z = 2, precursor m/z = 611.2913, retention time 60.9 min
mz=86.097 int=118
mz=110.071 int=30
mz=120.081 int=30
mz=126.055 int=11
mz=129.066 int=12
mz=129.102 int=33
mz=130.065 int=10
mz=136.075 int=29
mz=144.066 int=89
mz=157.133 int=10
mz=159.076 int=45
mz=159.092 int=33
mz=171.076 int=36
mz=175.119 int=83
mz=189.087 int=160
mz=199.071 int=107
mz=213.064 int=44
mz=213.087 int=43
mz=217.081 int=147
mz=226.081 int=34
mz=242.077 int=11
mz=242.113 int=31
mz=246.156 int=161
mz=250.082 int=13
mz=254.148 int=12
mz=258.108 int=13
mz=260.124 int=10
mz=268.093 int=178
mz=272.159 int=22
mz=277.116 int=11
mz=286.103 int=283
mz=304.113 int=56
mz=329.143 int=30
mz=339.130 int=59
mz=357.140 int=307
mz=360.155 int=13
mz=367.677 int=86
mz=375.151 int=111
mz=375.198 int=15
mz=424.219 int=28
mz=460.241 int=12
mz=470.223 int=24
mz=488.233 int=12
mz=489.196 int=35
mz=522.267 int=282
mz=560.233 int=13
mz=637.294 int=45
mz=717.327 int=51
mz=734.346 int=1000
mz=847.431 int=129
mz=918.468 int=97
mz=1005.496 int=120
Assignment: DTSALPDFEAR
Est. probability: 0.99
Modified residues: none
Elemental formula: C52H80N14O20
Theoretical neutral mass: 1220.5673 Da
Explained intensity: 85%
Bonds covered: 9 of 10
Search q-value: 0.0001
Interpreted peaks: 86.10 [immonium L/I]; 120.08 [immonium F]; 159.08 [int SA]; 175.12 [y1]; 189.09 [a2]; 199.07 [b2-18]; 213.09 [int PD]; 217.08 [b2]; 242.11 [int TSA-18]; 246.16 [y2]; 254.15 [int SAL-18]; 260.12 [int TSA]; 272.16 [int SAL]; 277.12 [int FE]; 286.10 [b3-18]; 304.11 [b3]; 357.14 [b4-18]; 360.16 [int PDF]; 367.68 [y6^2]; 375.15 [b4]; 375.20 [y3]; 424.22 [y7^2]; 460.24 [a5]; 470.22 [b5-18]; 488.23 [b5]; 489.20 [int PDFE]; 522.27 [y4]; 560.23 [int PDFEA]; 637.29 [y5]; 717.33 [y6-17]; 734.35 [y6]; 847.43 [y7]; 918.47 [y8]; 1005.50 [y9]

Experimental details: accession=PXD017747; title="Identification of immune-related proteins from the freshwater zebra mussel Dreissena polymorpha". The sample material stems from Dreissena polymorpha. The protein sample was treated with trypsin for digestion. Data acquired on Q Exactive HF.